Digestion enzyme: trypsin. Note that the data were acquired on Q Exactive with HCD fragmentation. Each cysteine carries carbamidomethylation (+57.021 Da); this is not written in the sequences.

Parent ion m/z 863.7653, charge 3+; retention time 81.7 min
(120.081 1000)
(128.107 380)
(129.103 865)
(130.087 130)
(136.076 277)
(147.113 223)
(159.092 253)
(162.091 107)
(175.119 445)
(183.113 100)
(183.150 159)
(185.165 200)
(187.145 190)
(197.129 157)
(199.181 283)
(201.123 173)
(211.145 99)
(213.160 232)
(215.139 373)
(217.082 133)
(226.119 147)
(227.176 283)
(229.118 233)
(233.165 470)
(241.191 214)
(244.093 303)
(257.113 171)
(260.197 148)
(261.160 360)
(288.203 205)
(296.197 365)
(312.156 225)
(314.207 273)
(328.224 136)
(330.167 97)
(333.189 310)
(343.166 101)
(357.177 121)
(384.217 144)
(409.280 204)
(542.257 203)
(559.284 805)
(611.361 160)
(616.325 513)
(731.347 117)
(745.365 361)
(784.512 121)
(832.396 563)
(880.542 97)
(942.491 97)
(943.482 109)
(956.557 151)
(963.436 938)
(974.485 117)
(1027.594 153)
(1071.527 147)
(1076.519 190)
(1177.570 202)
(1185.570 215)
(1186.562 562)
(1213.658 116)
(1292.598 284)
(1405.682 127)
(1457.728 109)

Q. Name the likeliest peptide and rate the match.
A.
- EIKEQTVDQIIDTIMSWPEGTR, 99%

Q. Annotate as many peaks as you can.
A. y1 = 175.119, y3 = 333.189, y5 = 559.284, y6 = 745.365, y7 = 832.396, y8 = 963.436, y9 = 1076.519, y10 = 1177.570, y11 = 1292.598, y12 = 1405.682, b8 = 943.482, b9 = 1071.527, y5-NH3 = 542.257, a2 = 215.139, int. IDT-H2O = 312.156, int. IDT = 330.167, int. DQI = 357.177, imm W = 159.092

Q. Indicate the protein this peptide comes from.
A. UvrABC system protein A (uvrA, Q73NZ0), residues 135 to 156.

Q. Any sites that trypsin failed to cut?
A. Missed sites: 1, after K3.

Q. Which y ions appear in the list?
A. y1, y3, y5, y6, y7, y8, y9, y10, y11 and y12.

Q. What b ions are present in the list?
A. b8 and b9.